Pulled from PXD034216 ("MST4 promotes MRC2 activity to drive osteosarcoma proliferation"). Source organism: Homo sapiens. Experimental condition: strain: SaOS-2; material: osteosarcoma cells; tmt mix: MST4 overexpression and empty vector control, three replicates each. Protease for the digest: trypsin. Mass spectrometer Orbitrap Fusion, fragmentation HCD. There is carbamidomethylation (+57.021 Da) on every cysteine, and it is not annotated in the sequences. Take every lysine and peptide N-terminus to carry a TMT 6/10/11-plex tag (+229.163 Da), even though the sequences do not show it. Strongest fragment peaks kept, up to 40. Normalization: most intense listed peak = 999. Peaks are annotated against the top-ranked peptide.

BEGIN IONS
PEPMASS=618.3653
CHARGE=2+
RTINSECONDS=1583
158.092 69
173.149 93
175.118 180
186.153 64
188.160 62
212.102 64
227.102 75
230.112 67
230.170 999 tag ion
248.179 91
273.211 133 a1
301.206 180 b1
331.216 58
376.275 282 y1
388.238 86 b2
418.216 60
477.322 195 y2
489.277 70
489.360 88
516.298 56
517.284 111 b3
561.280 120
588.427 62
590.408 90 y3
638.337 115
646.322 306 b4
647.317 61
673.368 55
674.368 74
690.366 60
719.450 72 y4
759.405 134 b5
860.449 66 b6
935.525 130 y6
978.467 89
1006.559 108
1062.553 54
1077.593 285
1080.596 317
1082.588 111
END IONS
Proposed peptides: {"ASEEITK": "99%"}
Modifications: only the fixed ones; Formula: C48[13C]8H96N10[15N]2O18; Calculated monoisotopic mass: 1234.7175 Da; Bond coverage: 6 of 6; Organism: Homo sapiens; Residues whose order the peaks leave open: none